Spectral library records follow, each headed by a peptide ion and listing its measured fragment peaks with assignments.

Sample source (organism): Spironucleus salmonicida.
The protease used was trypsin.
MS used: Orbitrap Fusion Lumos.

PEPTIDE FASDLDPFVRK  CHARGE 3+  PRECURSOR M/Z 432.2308
120.081 728 F immonium
122.081 74
133.086 78
136.075 54
175.071 28 int. SD-CO
177.112 47
191.117 191 a2
201.123 78 int. DL-CO
203.066 81 int. SD
208.953 141
210.949 166
219.112 198 b2
229.117 67 int. DL
256.092 55 int. ASD-H2O
267.115 74
274.102 75 int. ASD
285.191 68
316.149 54 int. SDL
320.918 74
323.704 279 y5++
344.144 27 int. DLD
344.975 26
402.282 115 y3
414.211 26
421.254 64
472.323 65
500.297 72 int. PFVR
518.306 302
538.789 71 y9++
549.349 244 y4
563.328 64
569.375 283
629.380 54 y5-NH3
646.401 999 y5
676.411 59
761.429 156 y6
874.507 50 y7
971.460 25
971.554 27
989.540 51 y8
Conf.: 0.99

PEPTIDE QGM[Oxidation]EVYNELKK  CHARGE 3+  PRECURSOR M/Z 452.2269
122.081 112
129.102 480 y1-H2O
136.076 876 Y immonium
147.113 165 y1
157.083 148
185.165 386
224.041 999
226.036 977
244.092 135 int. NE
258.118 157
275.207 140 y2
316.096 668 b3-NH3
337.175 282
369.535 118
380.157 119
388.291 116 y3
397.723 351 y6++
407.155 111 int. YNE
411.171 108
419.214 133
425.218 343
444.153 452 b4-H2O
445.139 356 b4-NH3
446.221 111 parent-H2O+++
480.209 152
502.773 448 y8-H2O++
517.334 159 y4
534.253 366
543.221 308 b5-H2O
563.298 132
591.797 104
614.349 171 y5-NH3
619.302 706
627.356 763
631.376 587 y5
691.351 768
777.414 127 y6-NH3
794.441 778 y6
968.640 115
968.743 165
Conf.: 0.99

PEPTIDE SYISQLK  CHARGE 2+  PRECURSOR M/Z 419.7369
120.080 39
122.081 67
129.102 55 y1-H2O
130.086 17 y1-NH3
136.075 145 Y immonium
147.112 48 y1
149.023 351
160.075 37
178.085 80
200.139 13
216.097 83 int. SQ
223.107 999 a2
233.163 31
234.144 20
242.185 13 y2-H2O
249.159 50
251.101 114 b2
260.195 101 y2
305.126 76
311.170 77 int. ISQ-H2O
329.180 118 int. ISQ
349.170 16
367.136 14
370.243 21 y3-H2O
371.227 48 y3-NH3
384.199 12
388.254 23 y3
401.197 12
402.175 19
402.211 65
414.269 48
442.264 18 int. ISQL
475.286 382 y4
495.920 12
538.585 12
570.359 59 y5-H2O
588.369 699 y5
723.362 17
751.430 39 y6
Conf.: 0.99

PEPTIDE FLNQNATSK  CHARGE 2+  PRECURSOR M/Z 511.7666
120.081 776 F immonium
122.081 206
129.102 115 y1-H2O
147.112 48 y1
200.139 30 int. LN-CO
201.123 35
226.081 47
228.133 38 int. LN
233.164 800 a2
234.144 106 y2
243.108 107 int. NQ
261.159 151 b2
335.192 100 y3
340.124 17
357.150 39 int. NQN
364.171 30
364.664 32
375.201 17 b3
406.228 106 y4
411.160 34
422.205 41
428.187 69 int. NQNA
486.253 113
503.248 32 parent-NH3++
520.271 191 y5
630.317 51 y6-H2O
631.303 73 y6-NH3
646.319 28
648.329 141 y6
658.313 34
718.406 27
727.335 43
744.359 59 y7-H2O
745.345 181 y7-NH3
762.371 999 y7
773.341 59
858.428 51 y8-NH3
875.456 145 y8
886.421 41
934.484 17
Conf.: 0.99